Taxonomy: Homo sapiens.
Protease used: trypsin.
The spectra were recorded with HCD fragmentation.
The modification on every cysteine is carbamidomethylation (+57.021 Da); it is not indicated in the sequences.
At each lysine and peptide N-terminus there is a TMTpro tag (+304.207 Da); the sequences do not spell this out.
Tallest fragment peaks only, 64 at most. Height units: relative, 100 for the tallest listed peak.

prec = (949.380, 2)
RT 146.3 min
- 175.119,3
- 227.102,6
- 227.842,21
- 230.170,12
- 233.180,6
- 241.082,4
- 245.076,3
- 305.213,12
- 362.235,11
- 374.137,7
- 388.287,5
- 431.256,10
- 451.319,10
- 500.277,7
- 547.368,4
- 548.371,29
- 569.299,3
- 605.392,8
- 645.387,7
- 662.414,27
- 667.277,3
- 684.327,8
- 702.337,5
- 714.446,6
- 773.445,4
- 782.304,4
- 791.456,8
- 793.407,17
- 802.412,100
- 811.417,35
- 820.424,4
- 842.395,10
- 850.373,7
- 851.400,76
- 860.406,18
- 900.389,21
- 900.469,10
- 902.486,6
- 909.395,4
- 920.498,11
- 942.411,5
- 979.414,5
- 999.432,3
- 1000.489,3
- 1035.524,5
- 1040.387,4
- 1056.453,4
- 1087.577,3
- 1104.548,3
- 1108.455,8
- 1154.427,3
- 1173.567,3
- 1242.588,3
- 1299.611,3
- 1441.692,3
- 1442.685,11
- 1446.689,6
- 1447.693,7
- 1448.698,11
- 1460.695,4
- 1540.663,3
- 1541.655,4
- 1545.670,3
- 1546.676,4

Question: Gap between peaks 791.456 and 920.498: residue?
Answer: Taking the difference yields 129.042, in agreement with glutamate (E), residue mass 129.043.

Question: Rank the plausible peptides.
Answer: GS[Phospho]S[Phospho]S[Phospho]DEEGGPK (almost certain)

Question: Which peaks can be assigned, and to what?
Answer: {"y_1": 451.319, "y_2": 548.371, "y_3": 605.392, "y_4": 662.414, "y_5": 791.456, "y_6": 920.498, "y_7": 1035.524, "b_1": 362.235, "y_4-NH3": 645.387, "y_5-H2O": 773.445, "y_6-H2O": 902.486, "y_8-H3PO4": 1104.548, "b_2-H3PO4": 431.256, "precursor-H3PO4²⁺": 900.389, "tag ion": 305.213}

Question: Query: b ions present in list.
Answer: b1.

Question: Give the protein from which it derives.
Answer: A-kinase anchor protein 12 (AKAP12, Q02952), residues 695 to 705.

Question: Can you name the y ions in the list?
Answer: y1, y2, y3, y4, y5, y6 and y7.